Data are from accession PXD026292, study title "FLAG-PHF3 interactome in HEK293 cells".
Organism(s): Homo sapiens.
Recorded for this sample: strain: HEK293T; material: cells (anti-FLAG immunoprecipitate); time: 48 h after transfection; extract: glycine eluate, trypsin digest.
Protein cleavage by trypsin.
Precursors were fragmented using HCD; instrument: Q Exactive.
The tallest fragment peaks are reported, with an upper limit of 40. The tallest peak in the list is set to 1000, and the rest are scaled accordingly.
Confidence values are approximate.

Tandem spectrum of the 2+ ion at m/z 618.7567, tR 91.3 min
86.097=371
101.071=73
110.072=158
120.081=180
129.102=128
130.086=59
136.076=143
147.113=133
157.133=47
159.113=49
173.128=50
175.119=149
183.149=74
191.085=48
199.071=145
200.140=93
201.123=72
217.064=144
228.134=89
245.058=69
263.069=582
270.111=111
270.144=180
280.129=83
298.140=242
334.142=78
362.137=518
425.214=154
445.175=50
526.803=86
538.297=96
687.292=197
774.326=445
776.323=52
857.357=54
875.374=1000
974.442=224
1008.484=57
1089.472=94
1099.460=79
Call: M[Oxidation]DVTSC[Methylthio]ISYR
Match confidence: 0.99
Mods: oxidation on M1 and methylthio (MMTS) blocking on C6; Chemical formula: C49H81N13O18S3; Monoisotopic mass: 1235.4985 Da; Precursor error: +0.3 ppm; Share of listed intensity explained: 71%; Bonds covered: 8 of 9; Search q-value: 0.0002; Protein's organism: Homo sapiens; Neutral mass: 1235.499 Da
Matched peaks:
imm L/I	86.097
imm Y	136.076
internal VT-CO	173.128
y1	175.119
b2-CH4SO	199.071
internal VT	201.123
b2-H2O	245.058
b2	263.069
b3-CH4SO	298.140
a3	334.142
b3	362.137
y3	425.214
b4-H2O	445.175
y4	538.297
y5	687.292
y6	774.326
y7-H2O	857.357
y7	875.374
y8	974.442
y9	1089.472